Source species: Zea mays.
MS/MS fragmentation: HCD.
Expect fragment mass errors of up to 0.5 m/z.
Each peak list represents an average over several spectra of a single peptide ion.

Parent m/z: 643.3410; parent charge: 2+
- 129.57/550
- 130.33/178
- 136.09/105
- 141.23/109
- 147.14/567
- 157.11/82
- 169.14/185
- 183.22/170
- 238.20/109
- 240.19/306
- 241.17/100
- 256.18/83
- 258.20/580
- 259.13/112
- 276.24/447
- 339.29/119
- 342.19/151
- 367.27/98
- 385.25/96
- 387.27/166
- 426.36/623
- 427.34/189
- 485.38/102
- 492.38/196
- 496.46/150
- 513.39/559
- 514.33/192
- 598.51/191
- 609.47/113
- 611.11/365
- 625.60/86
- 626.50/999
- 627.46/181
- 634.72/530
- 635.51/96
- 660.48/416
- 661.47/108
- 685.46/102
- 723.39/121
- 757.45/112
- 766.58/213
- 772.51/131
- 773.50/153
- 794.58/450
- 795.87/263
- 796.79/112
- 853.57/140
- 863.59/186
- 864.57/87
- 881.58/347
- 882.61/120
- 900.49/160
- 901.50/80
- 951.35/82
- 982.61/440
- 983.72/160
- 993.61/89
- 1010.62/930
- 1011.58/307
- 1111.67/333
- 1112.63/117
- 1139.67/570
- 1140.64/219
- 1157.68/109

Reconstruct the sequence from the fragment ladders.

Precursor m/z 643.3410 at 2+ works out to 1284.667 Da neutral mass.

y series, C-terminal residue first, counted from water plus a proton (19.018):
y1 147.14: +128.12 = K/Q
y2 276.24: +129.10 = E
y4 492.38: +216.14 = a gap that fits C + L/I, or D + T, or E + S (order open)
y6 660.48: +168.10 = a gap that fits A + P (order open)
y7 773.50: +113.02 = L/I
Step from the last y ion to MH+: 512.17 = a gap of unknown composition

b series, reading in from the N-terminus, initial value a proton (1.007):
b? 513.39: +512.38 = a gap of unknown composition
b? 626.50: +113.11 = L/I
b? 723.39: +96.89 = P
b? 794.58: +71.19 = A
b? 881.58: +87.00 = S
b? 1010.62: +129.04 = E
b? 1139.67: +129.05 = E
Mass difference, last b ion to MH+ minus H2O: 127.99 = K/Q

Sequence with mass gaps: [gap 512.38]LPASEE(K/Q). Read L as L or I.

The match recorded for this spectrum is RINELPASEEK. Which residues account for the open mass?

- RINE: calculated 512.271, observed 512.38
Whole peptide: calculated 1284.667 Da, measured 1284.667.

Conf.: 0.99
Peak identities: y1 = 147.14, y2-H2O = 258.20, y2 = 276.24, b3-NH3 = 367.27, y3-H2O or y7^2+ = 387.27, a4 = 485.38, y4 = 492.38, b4 = 513.39, b4 13C = 514.33, a5 = 598.51, b5-NH3 = 609.47, b5 = 626.50, b5 13C = 627.46, parent-H2O^2+ = 634.72, y6 = 660.48, y6 13C = 661.47, b6 = 723.39, a7 = 766.58, y7 = 773.50, b7 = 794.58, a8 = 853.57, b8-H2O = 863.59, b8 = 881.58, b8 13C = 882.61, b9-NH3 = 993.61, b9 = 1010.62, b9 13C = 1011.58, b10 = 1139.67, b10 13C = 1140.64